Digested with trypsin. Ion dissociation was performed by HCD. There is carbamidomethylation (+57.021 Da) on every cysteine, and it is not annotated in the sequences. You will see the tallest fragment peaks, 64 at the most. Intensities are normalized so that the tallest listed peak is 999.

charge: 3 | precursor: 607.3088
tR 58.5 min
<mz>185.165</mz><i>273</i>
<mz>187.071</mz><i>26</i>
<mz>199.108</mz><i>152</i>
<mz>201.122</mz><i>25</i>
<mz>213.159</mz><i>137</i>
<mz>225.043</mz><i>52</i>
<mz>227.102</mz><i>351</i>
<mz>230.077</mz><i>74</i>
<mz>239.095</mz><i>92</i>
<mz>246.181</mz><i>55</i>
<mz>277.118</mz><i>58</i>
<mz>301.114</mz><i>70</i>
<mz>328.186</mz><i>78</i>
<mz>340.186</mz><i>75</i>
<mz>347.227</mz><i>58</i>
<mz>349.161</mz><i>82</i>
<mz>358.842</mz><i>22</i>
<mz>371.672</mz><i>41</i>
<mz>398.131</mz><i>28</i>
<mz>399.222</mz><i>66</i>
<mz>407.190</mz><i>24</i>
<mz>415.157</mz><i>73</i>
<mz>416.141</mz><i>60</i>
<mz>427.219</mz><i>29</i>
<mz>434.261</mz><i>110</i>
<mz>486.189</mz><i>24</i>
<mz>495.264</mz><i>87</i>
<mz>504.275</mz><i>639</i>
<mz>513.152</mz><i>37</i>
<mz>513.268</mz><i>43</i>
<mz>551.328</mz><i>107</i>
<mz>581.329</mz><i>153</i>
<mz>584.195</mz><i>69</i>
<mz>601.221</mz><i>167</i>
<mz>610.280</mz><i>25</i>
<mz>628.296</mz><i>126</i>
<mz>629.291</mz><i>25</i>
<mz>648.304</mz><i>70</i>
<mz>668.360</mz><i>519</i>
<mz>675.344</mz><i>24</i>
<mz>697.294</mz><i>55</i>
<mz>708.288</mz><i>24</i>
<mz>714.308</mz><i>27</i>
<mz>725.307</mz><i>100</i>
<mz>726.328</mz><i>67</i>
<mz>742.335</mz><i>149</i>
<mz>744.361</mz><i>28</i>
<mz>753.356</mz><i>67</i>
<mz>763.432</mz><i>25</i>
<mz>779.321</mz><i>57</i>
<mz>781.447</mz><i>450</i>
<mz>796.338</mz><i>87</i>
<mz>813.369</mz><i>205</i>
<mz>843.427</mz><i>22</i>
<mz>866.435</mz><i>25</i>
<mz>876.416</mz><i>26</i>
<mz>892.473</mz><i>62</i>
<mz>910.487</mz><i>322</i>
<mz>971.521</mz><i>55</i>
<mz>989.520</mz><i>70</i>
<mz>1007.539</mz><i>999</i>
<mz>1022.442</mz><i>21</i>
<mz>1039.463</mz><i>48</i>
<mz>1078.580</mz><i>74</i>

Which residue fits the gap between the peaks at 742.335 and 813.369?
The gap amounts to 71.034; the matching residue is alanine (A) at residue mass 71.037.

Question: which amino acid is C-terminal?
Lysine, K.

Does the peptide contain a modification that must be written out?
The answer is no.

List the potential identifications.
VLDANDNAPEISFSTVK, probability 0.99

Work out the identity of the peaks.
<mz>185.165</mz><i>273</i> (a2+)
<mz>187.071</mz><i>26</i> (internal DA)
<mz>199.108</mz><i>152</i> (internal PE-CO)
<mz>201.122</mz><i>25</i> (internal IS)
<mz>213.159</mz><i>137</i> (b2+)
<mz>225.043</mz><i>52</i> (n/a)
<mz>227.102</mz><i>351</i> (internal PE)
<mz>230.077</mz><i>74</i> (internal ND)
<mz>239.095</mz><i>92</i> (n/a)
<mz>246.181</mz><i>55</i> (y2+)
<mz>277.118</mz><i>58</i> (n/a)
<mz>301.114</mz><i>70</i> (internal DAN)
<mz>328.186</mz><i>78</i> (b3+)
<mz>340.186</mz><i>75</i> (internal PEI)
<mz>347.227</mz><i>58</i> (y3+)
<mz>349.161</mz><i>82</i> (n/a)
<mz>358.842</mz><i>22</i> (n/a)
<mz>371.672</mz><i>41</i> (n/a)
<mz>398.131</mz><i>28</i> (n/a)
<mz>399.222</mz><i>66</i> (b4+)
<mz>407.190</mz><i>24</i> (n/a)
<mz>415.157</mz><i>73</i> (internal ANDN)
<mz>416.141</mz><i>60</i> (internal DAND)
<mz>427.219</mz><i>29</i> (internal PEIS)
<mz>434.261</mz><i>110</i> (y4+)
<mz>486.189</mz><i>24</i> (n/a)
<mz>495.264</mz><i>87</i> (b5-H2O+)
<mz>504.275</mz><i>639</i> (y9++)
<mz>513.152</mz><i>37</i> (n/a)
<mz>513.268</mz><i>43</i> (b5+)
<mz>551.328</mz><i>107</i> (n/a)
<mz>581.329</mz><i>153</i> (y5+)
<mz>584.195</mz><i>69</i> (n/a)
<mz>601.221</mz><i>167</i> (n/a)
<mz>610.280</mz><i>25</i> (b6-H2O+)
<mz>628.296</mz><i>126</i> (b6+)
<mz>629.291</mz><i>25</i> (n/a)
<mz>648.304</mz><i>70</i> (n/a)
<mz>668.360</mz><i>519</i> (y6+)
<mz>675.344</mz><i>24</i> (n/a)
<mz>697.294</mz><i>55</i> (n/a)
<mz>708.288</mz><i>24</i> (n/a)
<mz>714.308</mz><i>27</i> (n/a)
<mz>725.307</mz><i>100</i> (b7-NH3+)
<mz>726.328</mz><i>67</i> (n/a)
<mz>742.335</mz><i>149</i> (b7+)
<mz>744.361</mz><i>28</i> (n/a)
<mz>753.356</mz><i>67</i> (n/a)
<mz>763.432</mz><i>25</i> (y7-H2O+)
<mz>779.321</mz><i>57</i> (n/a)
<mz>781.447</mz><i>450</i> (y7+)
<mz>796.338</mz><i>87</i> (b8-NH3+)
<mz>813.369</mz><i>205</i> (b8+)
<mz>843.427</mz><i>22</i> (n/a)
<mz>866.435</mz><i>25</i> (n/a)
<mz>876.416</mz><i>26</i> (n/a)
<mz>892.473</mz><i>62</i> (y8-H2O+)
<mz>910.487</mz><i>322</i> (y8+)
<mz>971.521</mz><i>55</i> (n/a)
<mz>989.520</mz><i>70</i> (y9-H2O+)
<mz>1007.539</mz><i>999</i> (y9+)
<mz>1022.442</mz><i>21</i> (b10-NH3+)
<mz>1039.463</mz><i>48</i> (b10+)
<mz>1078.580</mz><i>74</i> (y10+)

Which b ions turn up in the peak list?
b2, b3, b4, b5, b6, b7, b8 and b10.

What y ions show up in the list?
y2, y3, y4, y5, y6, y7, y8, y9 and y10.

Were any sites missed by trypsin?
No missed sites.